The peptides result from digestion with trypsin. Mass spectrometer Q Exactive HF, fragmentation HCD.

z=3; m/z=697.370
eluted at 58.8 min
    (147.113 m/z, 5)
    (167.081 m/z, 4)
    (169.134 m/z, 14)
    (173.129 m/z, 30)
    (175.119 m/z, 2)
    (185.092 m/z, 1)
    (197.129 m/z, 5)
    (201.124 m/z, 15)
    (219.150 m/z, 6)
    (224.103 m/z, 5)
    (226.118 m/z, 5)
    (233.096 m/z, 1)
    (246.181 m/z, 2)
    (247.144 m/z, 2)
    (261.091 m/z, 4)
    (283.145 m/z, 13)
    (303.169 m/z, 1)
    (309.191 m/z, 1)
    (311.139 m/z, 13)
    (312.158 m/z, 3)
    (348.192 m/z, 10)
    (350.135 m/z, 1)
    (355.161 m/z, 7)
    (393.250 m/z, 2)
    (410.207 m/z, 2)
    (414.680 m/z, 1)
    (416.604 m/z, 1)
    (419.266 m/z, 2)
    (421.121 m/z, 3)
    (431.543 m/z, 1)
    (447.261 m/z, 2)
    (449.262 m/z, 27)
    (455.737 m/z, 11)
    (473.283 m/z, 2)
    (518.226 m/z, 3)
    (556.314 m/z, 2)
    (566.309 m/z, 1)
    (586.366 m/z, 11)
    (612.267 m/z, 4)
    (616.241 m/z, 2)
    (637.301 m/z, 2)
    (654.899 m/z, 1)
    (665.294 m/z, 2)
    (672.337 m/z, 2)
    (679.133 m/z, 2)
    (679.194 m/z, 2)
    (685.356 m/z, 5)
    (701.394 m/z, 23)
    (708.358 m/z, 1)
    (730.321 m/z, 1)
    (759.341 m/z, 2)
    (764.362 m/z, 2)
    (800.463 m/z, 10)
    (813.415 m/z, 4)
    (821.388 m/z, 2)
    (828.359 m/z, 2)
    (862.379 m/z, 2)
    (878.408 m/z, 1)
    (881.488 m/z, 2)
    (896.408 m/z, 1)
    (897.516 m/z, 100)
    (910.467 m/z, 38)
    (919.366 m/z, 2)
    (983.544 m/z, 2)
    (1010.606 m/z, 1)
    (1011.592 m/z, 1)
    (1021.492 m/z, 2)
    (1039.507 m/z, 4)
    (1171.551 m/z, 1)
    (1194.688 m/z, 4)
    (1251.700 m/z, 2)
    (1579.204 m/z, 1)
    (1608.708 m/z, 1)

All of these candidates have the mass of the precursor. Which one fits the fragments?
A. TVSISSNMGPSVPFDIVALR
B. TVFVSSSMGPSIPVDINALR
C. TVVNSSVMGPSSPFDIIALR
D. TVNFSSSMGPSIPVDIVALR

TVFVSSSMGPSIPVDINALR, option B. How many b and y ions match? 3 for A, 14 for B, 2 for C and 3 for D.

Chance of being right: 0.99
Fragment assignments: internal PS-H2O (167.081), internal PV-CO (169.134), a2 (173.129), y1 (175.119), internal PS (185.092), internal PV (197.129), b2 (201.124), internal VF-CO (219.150), internal VF (247.144), internal PVD (312.158), b3 (348.192), a4 (419.266), b4 (447.261), y8²⁺ (449.262), y4 (473.283), y5 (586.366), y6 (701.394), b7 (708.358), y7 (800.463), y16-H2O²⁺ (813.415), b8-H2O (821.388), b9-H2O (878.408), y8 (897.516), y9 (1010.606), y11 (1194.688), y12 (1251.700)
Another precursor seems to contribute: YFVSDFC[Carbamidomethyl]MEPQEYFVK, 3+, precursor 696.97. Ions: y1 (147.113), y2 (246.181), b2 (311.139), y3 (393.250), b3 (410.207), y4 (556.314), b5 (612.267), y5 (685.356), y7 (910.467), b7 (919.366), y8 (1039.507)